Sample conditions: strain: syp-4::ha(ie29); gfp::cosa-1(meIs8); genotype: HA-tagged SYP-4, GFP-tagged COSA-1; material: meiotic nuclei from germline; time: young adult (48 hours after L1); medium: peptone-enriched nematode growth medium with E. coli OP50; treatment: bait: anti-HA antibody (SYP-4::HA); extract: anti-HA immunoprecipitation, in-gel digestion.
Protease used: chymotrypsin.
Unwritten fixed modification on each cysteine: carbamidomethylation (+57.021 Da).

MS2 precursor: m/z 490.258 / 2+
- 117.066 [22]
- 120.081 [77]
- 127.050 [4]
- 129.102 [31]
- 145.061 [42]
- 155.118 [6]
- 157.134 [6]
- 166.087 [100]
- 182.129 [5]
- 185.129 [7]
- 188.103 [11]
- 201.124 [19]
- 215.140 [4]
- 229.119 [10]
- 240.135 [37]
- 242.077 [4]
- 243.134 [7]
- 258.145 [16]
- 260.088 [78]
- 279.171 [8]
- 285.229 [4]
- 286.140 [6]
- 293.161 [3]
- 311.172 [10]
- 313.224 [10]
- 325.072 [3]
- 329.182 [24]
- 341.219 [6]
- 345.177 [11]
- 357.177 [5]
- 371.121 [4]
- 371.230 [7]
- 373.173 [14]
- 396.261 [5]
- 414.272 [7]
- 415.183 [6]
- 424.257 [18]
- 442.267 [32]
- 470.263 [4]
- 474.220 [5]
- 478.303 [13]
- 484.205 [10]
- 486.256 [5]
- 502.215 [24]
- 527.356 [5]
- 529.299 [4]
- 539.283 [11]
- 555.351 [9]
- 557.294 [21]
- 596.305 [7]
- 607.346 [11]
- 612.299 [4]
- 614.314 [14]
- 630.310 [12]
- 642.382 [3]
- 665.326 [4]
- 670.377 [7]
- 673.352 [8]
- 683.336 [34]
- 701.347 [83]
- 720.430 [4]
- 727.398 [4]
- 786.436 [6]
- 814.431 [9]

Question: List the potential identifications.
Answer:
1) SGDLEKAIF - 99%

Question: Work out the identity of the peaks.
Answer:
166.087	y1
279.171	y2
478.303	y4
607.346	y5
720.430	y6
145.061	b2
260.088	b3
373.173	b4
502.215	b5
630.310	b6
701.347	b7
814.431	b8
127.050	b2-H2O
242.077	b3-H2O
484.205	b5-H2O
612.299	b6-H2O
683.336	b7-H2O
117.066	a2
345.177	a4
474.220	a5
673.352	a7
786.436	a8
157.134	int(AI-CO)
185.129	int(AI)
201.124	int(DL-CO)
215.140	int(LE-CO)
229.119	int(DL)
240.135	int(EK-H2O)
243.134	int(LE)
258.145	int(EK)
286.140	int(GDL)
311.172	int(EKA-H2O)
313.224	int(KAI)
329.182	int(EKA)
371.230	int(LEK)
415.183	int(GDLE)
442.267	int(LEKA)
486.256	int(DLEK)
120.081	imm F

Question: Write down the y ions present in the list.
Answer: y1, y2, y4, y5 and y6.